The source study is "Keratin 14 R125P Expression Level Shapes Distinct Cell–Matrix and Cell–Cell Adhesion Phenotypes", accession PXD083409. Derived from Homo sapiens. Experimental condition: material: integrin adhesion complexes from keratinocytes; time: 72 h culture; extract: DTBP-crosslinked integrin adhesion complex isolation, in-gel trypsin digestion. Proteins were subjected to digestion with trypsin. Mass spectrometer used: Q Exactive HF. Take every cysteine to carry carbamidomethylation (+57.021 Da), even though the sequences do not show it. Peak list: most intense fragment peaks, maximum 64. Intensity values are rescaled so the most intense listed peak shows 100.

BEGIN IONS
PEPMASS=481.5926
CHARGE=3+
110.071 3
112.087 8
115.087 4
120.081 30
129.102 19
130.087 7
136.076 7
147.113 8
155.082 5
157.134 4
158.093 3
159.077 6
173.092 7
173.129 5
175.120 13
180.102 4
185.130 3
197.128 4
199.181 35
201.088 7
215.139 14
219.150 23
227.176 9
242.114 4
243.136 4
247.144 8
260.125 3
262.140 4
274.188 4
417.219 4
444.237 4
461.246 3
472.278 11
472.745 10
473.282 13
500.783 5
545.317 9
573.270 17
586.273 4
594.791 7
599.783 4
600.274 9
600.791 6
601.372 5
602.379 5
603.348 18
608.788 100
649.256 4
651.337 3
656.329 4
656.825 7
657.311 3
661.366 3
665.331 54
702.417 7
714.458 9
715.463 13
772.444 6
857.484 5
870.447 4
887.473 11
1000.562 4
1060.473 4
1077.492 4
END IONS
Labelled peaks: imm. R-NH3 (112.087); y1-NH3 (158.093); y1 (175.120); a2 (215.139); b2 (243.136); y3 (417.219); y7^2+ (444.237); y8^2+ (500.783); y4 (545.317); y11-H2O^2+ (656.329); y11-NH3^2+ (656.825); y11^2+ (665.331); y6 (772.444); y7-NH3 (870.447); y7 (887.473); y8 (1000.562)
Peptide call: LQ[+0.9840]AEIDNIKNQR (very strong)
Calculated monoisotopic mass: 1441.7525 Da; Error: +2.4 ppm; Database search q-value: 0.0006; Protein match: Keratin, type II cytoskeletal 7 (KRT7, P08729); Residues: 318-329; Species: Homo sapiens; Neutral mass: 1441.756 Da